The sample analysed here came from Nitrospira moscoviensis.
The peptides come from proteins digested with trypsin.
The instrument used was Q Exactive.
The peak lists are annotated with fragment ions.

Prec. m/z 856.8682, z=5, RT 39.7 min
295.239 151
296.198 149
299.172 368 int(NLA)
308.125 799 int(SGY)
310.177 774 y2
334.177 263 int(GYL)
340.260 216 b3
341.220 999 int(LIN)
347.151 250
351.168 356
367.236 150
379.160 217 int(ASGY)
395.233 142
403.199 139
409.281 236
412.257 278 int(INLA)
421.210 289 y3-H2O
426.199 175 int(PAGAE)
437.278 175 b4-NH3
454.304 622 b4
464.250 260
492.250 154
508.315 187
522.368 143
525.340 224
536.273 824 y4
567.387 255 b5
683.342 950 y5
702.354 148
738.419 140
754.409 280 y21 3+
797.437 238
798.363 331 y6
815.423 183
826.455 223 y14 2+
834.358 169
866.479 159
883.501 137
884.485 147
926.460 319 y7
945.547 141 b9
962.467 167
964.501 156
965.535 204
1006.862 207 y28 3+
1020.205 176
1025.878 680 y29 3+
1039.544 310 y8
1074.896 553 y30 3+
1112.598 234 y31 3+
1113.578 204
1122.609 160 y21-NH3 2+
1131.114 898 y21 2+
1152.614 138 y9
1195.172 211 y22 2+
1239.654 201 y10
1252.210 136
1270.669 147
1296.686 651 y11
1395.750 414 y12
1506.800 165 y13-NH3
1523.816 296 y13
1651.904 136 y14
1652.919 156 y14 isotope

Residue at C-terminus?
Lysine [K].

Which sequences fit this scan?
LLINLASGYLFGSGEDQLKPAGAEALKQVGSILKDFPEYK (almost certain)

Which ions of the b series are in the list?
b3, b4, b5 and b9.

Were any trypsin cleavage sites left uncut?
The peptide has 2, after K27 and K34.